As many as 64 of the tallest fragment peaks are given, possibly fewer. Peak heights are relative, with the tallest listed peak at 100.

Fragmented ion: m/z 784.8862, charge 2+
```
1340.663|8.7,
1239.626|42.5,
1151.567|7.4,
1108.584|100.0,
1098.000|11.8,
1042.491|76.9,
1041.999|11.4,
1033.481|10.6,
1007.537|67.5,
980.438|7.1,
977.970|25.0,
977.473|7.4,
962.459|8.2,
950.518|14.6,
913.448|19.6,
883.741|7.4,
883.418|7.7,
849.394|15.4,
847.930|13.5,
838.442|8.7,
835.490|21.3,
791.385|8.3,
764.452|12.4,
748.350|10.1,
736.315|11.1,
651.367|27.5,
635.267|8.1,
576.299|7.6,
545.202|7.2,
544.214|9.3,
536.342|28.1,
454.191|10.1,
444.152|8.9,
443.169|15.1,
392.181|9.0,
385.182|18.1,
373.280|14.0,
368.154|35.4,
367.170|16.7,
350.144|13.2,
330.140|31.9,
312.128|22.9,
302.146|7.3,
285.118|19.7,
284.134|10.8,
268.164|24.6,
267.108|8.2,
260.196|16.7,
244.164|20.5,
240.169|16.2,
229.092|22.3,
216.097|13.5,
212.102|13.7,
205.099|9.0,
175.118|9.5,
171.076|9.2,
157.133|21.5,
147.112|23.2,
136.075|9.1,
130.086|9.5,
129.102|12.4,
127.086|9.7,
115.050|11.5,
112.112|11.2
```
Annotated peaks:
ion	m/z
y10+	1108.58
y9+	1007.54
y11+	1239.63
b4+	330.14
y4+	536.34
y5+	651.37
y1+	147.11
b4-H2O+	312.13
b3+	229.09
y7+	835.49
y2+	260.20
b5-H2O+	443.17
y8+	950.52
y3+	373.28
internal NT	216.10
y1-H2O+	129.10
y6+	764.45
b2+	115.05
y1-NH3+	130.09
b6-H2O+	544.21
Y immonium	136.08
internal IDY	392.18
b5-NH3+	444.15
y12+	1340.66
a4+	302.15
b6-NH3+	545.20
Top hit: GGNTMTGDAIDYLIK
Confidence: confident
PTMs: none
Calculated mass: 1567.7552 Da
Mass error: +1.7 ppm
Explained intensity: 50%
Backbone bonds with an ion: 13 of 14
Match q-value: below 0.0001

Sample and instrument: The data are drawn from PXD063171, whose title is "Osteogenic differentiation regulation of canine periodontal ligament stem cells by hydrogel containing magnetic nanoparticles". Source organism: Canis lupus lupus. Proteolysis: trypsin. Acquisition was done on Q Exactive.